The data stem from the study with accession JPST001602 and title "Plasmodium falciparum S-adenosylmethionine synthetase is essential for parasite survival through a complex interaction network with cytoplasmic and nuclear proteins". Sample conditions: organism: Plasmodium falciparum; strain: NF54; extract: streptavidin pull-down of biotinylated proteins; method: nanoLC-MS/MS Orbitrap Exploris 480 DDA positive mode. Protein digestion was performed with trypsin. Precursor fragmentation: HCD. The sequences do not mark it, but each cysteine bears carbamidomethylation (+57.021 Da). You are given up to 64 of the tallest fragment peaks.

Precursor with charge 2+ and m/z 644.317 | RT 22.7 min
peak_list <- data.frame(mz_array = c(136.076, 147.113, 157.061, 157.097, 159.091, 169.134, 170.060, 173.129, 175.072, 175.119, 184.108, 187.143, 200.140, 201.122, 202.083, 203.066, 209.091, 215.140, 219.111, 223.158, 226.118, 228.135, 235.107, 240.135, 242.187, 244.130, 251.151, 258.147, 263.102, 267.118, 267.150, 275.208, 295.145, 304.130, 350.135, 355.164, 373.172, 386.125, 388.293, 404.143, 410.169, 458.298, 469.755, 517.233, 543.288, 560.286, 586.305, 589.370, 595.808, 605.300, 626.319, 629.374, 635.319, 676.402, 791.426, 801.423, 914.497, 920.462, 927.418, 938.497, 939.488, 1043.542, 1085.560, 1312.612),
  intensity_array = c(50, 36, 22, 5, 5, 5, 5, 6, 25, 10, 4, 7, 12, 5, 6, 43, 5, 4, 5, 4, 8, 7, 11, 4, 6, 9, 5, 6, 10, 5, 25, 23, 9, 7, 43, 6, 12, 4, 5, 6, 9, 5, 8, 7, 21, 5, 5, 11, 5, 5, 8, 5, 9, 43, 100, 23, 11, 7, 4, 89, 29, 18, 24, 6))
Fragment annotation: 147.113 -> y1 +K | 275.208 -> y2 +K | 388.293 -> y3 +I | 589.370 -> y5 +SN | 676.402 -> y6 +S | 791.426 -> y7 +D | 938.497 -> y8 +F | 469.755 -> y8(2+) | 1085.560 -> y9 +F | 543.288 -> y9(2+) | 203.066 -> b2 +SD | 350.135 -> b3 +F | 175.072 -> a2 | 635.319 -> parent-H2O(2+) | 200.140 -> internal NI-CO | 202.083 -> internal SN | 228.135 -> internal NI | 235.107 -> internal DF-CO | 242.187 -> internal IK | 263.102 -> internal DF | 267.150 -> internal FF-CO | 295.145 -> internal FF | 404.143 -> internal DSSN | 410.169 -> internal DFF
Proposed peptide: SDFFDSSNIKK, 0.99
PTMs: none
Calculated mass: 1286.6143 Da
Bond coverage: 8 of 10
Measured neutral mass: 1286.619 Da
Order not shown by the fragments: S1-D2, S7-N8